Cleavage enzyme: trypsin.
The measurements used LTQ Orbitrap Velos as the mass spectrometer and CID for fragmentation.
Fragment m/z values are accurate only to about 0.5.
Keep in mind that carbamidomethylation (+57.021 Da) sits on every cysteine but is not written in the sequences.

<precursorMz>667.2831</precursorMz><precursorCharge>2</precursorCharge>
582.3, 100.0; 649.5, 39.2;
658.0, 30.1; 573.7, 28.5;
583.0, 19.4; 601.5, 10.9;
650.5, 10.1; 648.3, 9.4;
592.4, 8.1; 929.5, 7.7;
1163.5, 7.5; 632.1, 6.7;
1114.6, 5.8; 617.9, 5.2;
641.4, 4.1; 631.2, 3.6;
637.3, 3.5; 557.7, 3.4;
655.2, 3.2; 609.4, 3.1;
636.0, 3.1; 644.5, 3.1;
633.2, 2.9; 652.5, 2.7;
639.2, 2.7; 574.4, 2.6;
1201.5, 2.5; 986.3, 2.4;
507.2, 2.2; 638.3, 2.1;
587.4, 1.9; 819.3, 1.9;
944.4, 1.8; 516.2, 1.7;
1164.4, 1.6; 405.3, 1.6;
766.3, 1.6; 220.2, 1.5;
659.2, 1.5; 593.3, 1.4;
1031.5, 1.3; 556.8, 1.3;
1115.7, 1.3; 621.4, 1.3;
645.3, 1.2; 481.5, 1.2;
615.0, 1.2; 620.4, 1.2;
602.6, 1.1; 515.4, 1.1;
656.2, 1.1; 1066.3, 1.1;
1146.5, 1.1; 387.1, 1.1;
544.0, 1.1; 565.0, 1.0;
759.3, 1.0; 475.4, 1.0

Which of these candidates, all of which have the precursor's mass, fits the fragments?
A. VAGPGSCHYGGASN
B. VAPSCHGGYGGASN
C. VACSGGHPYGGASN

VAPSCHGGYGGASN, listed as B. Matching b and y ions: 12 for A, 16 for B and 13 for C.

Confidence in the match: almost certain, 99%
Explained peaks: [(582.3, "y12²⁺"), (658.0, "prec-H2O²⁺"), (573.7, "y12-H2O²⁺ or y12-NH3²⁺"), (601.5, "b13²⁺"), (592.4, "b13-H2O²⁺"), (929.5, "b9"), (1163.5, "y12"), (1114.6, "b12"), (617.9, "y13²⁺"), (652.5, "b6"), (1201.5, "b13"), (986.3, "b10"), (1164.4, "y12 isotope"), (1115.7, "b12 isotope")]